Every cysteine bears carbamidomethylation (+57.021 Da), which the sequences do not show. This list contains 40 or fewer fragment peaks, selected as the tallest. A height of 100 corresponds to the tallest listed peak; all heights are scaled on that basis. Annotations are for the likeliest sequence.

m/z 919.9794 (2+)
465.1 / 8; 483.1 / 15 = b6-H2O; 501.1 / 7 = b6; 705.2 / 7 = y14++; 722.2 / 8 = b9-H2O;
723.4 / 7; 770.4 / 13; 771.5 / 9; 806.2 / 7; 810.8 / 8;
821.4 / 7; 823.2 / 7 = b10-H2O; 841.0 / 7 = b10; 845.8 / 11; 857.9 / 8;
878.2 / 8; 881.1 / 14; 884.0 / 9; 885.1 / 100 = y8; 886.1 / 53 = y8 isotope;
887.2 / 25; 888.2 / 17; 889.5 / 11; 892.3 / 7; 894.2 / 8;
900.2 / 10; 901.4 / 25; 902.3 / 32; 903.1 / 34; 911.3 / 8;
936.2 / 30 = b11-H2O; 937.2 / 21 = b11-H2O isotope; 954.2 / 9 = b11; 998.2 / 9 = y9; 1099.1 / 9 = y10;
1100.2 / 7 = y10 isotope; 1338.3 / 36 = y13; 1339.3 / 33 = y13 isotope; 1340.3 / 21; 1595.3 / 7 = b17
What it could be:
#1 SATVAAPAATIPGPCMVPK: 0.90
Formula: C80H135N21O24S2; Mass error: +0.7 ppm; Matched intensity: 54%; Bond coverage: 6 of 18; Measured neutral mass: 1837.944 Da; Specificity: one end was not made by the enzyme

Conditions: Digestion enzyme: trypsin. MS/MS fragmentation: CID. Low-resolution MS/MS; allow 0.5 m/z on fragment masses.